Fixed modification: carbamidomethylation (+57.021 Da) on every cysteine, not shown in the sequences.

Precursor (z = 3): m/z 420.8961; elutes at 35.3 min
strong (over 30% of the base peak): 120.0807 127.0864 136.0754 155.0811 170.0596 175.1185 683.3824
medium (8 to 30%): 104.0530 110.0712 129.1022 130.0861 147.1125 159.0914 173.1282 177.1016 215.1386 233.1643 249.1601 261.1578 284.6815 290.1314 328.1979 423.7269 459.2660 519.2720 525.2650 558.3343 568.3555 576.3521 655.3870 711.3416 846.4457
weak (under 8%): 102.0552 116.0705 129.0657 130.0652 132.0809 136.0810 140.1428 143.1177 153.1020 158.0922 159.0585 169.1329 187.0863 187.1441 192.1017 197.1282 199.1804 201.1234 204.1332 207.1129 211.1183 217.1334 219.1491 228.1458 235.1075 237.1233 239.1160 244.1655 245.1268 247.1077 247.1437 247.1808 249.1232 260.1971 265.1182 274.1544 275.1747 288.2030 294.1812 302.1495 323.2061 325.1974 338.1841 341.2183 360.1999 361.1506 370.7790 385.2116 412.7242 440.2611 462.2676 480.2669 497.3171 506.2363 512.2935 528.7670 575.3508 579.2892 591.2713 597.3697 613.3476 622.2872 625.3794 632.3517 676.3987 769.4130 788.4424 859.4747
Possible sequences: {"GPFLYDARPPK": "very strong"}
PTMs: none; Molecular formula: C60H89N15O15; Monoisotopic mass: 1259.6663 Da; Error: +0.2 ppm; Cleavages seen: 9 of 10; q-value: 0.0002; From protein: Phenylalanine--tRNA ligase beta subunit (LOC116300149, A0A6P8IBR1); Protein positions: 162-172; Observed mass: 1259.666 Da
Interpreted peaks: Imm-F 120.0807, a2 127.0864, y1-H2O 129.1022, y1-NH3 130.0861, Imm-Y 136.0754, y1 147.1125, b2 155.0811, y2 244.1655, y4++ 249.1601, a3 274.1544, y5++ 284.6815, b3 302.1495, y3-H2O 323.2061, int ARP 325.1974, y3 341.2183, y7++ 423.7269, y8++ 480.2669, y4 497.3171, int YDAR 506.2363, y5 568.3555, y6 683.3824, y7 846.4457

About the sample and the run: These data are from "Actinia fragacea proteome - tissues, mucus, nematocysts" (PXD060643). Sample source (organism): Actinia fragacea. Sample conditions: material: nematocysts; extract: SDT buffer protein extract, trypsin digest. Proteins were subjected to digestion with trypsin. MS instrument: Q Exactive HF.